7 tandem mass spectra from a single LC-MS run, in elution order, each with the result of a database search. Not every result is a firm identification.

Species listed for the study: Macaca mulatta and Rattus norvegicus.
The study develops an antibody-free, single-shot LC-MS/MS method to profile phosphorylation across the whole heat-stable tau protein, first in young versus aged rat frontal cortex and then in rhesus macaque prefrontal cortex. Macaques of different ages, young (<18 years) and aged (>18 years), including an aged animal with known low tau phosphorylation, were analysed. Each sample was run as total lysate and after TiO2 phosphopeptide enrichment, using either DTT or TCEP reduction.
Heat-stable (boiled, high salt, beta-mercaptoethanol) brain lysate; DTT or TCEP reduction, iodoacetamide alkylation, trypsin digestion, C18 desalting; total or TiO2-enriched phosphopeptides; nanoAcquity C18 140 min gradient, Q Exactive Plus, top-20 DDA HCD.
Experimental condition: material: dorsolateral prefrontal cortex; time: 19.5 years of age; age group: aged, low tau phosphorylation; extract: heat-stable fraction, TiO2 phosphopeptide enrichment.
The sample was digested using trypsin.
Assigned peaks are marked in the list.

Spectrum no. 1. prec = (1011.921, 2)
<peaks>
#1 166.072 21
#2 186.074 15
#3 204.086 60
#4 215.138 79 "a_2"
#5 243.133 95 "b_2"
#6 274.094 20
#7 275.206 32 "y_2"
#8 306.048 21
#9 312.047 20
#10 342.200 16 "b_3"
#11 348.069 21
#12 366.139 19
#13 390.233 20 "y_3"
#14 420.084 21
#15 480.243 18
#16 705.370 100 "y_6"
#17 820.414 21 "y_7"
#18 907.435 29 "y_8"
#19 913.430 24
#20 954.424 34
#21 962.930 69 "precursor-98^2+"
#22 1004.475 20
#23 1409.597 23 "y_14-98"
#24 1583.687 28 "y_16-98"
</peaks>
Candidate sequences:
* ELVSSSS(ph)SGSDSDSEVDKK (confidence 25%)
* ELVSSSSSGS(ph)DSDSEVDKK (confidence 25%)
* ELVSSSSS(ph)GSDSDSEVDKK (confidence 20%)
* ELVSSS(ph)SSGSDSDSEVDKK (confidence 15%)
* anything else (confidence 15%)

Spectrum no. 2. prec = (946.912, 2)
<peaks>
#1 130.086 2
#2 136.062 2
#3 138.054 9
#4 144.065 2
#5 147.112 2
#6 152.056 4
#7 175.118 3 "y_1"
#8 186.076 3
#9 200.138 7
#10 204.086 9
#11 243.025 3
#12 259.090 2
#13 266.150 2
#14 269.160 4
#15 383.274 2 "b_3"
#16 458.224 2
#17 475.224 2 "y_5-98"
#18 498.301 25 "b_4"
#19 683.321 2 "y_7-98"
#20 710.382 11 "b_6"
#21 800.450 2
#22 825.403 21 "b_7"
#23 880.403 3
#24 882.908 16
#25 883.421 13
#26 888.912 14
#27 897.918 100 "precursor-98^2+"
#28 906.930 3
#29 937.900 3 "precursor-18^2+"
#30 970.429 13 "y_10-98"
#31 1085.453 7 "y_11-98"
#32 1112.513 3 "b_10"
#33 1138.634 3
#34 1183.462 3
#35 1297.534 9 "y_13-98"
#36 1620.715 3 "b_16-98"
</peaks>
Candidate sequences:
* LLRDPDDASEAHGS(ph)SSR (confidence 35%)
* LLRDPDDASEAHGSSS(ph)R (confidence 30%)
* LLRDPDDASEAHGSS(ph)SR (confidence 25%)

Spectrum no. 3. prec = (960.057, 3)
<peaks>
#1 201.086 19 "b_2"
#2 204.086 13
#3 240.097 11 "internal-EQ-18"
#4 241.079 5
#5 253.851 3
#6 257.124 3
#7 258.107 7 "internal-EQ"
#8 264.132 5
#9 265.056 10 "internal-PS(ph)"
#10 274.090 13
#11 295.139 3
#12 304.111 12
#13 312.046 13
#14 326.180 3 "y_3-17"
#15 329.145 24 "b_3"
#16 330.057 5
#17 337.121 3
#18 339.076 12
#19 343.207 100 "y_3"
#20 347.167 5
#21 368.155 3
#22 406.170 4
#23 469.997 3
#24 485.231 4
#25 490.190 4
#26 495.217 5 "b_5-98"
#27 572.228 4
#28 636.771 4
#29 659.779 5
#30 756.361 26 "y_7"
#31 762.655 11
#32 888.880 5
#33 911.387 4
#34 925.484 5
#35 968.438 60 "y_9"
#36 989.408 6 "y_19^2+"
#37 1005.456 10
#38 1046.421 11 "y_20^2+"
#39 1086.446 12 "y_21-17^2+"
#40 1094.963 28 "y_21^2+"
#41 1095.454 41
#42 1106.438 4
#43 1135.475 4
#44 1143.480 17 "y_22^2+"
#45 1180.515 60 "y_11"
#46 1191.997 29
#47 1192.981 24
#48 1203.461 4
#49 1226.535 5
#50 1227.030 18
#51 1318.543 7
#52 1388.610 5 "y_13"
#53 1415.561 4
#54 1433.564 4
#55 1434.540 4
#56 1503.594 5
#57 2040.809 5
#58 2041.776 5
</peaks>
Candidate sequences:
* AEQPS(ph)PPNSDSGQDAHPDPDSNPDPAR (confidence 90%)
Theoretical neutral mass: 2877.1475 Da
Protein's organism: Macaca mulatta

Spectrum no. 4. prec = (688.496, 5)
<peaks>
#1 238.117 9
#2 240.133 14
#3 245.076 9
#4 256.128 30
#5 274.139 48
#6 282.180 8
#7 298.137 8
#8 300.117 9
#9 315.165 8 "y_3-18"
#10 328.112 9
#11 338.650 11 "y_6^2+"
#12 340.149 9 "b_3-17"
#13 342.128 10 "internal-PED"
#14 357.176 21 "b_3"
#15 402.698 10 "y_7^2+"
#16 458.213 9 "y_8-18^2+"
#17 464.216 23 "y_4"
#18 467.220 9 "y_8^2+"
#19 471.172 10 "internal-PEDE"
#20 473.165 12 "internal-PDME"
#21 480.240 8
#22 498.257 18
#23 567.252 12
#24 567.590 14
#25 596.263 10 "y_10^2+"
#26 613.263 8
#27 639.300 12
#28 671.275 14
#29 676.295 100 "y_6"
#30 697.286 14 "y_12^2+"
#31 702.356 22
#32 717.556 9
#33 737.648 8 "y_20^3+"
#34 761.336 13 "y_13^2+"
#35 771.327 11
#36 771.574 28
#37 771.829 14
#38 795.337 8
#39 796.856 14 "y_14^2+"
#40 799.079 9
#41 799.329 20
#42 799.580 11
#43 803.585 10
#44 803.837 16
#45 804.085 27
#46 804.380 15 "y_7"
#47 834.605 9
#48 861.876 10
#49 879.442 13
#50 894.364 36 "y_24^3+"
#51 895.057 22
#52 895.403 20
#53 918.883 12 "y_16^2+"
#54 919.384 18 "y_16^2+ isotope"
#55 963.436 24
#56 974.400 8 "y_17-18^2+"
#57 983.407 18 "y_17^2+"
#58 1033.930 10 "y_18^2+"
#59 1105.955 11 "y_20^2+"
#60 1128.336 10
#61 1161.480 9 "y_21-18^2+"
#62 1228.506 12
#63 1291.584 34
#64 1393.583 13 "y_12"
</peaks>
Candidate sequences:
* NLESEGKPEDEGSTEDEAKSDEEEKPDMEGK (confidence 90%)
Theoretical neutral mass: 3437.4424 Da
Protein's organism: Macaca mulatta

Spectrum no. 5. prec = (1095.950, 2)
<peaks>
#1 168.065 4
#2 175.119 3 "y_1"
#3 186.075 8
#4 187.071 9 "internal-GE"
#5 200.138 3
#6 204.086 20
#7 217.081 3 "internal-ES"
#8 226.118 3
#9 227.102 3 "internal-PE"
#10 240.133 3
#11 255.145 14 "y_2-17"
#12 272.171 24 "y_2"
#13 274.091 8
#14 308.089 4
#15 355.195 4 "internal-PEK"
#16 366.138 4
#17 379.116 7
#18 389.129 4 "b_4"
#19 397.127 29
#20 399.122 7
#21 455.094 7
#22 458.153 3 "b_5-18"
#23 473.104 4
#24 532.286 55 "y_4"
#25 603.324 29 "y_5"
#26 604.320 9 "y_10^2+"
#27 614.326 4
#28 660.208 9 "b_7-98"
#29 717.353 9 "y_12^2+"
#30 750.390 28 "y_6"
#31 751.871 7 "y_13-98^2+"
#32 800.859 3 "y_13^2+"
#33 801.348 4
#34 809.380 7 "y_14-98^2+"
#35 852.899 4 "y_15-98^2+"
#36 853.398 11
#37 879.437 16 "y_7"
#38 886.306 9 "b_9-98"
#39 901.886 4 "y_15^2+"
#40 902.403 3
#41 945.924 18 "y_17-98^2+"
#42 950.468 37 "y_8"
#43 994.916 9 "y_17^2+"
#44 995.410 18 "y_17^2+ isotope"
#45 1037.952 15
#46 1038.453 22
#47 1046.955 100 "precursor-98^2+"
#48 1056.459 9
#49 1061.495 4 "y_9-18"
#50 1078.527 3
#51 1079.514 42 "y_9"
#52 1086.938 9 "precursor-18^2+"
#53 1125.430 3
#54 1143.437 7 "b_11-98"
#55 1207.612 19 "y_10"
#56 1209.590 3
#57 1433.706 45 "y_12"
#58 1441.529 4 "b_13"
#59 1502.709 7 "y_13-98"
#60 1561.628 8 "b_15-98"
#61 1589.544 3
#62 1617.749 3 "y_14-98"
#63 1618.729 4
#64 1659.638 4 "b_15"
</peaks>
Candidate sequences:
* SDGESDS(ph)PEKEAEFAPYPR (confidence 99%)
Theoretical neutral mass: 2189.8790 Da

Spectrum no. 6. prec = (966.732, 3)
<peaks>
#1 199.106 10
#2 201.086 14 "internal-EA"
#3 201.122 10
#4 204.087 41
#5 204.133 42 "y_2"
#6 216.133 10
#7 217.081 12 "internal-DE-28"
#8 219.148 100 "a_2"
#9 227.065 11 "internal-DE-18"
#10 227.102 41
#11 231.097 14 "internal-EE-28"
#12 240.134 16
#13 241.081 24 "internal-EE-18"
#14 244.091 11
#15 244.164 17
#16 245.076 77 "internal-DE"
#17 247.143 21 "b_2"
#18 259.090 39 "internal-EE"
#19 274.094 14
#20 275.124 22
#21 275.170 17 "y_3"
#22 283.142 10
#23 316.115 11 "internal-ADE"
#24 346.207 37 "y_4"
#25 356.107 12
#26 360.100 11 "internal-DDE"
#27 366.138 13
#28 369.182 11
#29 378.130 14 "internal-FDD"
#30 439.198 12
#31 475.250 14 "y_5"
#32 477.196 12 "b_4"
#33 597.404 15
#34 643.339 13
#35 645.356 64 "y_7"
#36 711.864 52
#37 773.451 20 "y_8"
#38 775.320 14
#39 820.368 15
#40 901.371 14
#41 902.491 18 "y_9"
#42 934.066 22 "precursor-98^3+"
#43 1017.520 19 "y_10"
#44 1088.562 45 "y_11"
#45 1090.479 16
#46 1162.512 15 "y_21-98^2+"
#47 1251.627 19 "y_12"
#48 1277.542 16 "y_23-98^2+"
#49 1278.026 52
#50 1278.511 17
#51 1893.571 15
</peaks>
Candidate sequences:
* VFDDES(ph)DEKEDEEYADEKGLEAAGK (confidence 99%)
Theoretical neutral mass: 2897.1652 Da
Protein's organism: Macaca mulatta

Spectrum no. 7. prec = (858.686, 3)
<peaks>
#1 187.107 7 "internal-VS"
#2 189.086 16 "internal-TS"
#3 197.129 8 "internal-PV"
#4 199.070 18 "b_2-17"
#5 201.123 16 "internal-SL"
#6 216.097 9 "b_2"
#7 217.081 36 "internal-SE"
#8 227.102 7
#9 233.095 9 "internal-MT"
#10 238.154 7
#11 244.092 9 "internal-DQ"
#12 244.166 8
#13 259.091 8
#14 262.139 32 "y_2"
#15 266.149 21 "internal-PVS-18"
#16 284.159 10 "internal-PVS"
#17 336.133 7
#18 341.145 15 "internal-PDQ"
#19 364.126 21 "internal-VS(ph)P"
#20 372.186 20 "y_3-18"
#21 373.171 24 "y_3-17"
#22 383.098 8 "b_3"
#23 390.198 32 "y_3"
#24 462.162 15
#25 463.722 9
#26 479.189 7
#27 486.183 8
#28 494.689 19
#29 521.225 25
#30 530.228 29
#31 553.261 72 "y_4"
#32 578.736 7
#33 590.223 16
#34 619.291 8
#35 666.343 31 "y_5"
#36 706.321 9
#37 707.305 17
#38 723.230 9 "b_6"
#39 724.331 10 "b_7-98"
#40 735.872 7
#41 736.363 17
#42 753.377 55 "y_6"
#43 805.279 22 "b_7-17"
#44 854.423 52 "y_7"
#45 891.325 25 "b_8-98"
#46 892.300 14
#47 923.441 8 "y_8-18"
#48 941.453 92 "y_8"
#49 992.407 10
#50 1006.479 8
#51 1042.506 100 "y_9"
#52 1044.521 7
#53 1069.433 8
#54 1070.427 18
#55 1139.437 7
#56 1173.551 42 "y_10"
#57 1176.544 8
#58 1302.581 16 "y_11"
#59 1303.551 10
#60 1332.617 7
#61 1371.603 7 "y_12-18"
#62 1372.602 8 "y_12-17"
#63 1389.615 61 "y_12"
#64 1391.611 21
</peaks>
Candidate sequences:
* QSS(ph)PDQVS(ph)PVSEMTSTSLYQDK (confidence 98%)
Theoretical neutral mass: 2573.0282 Da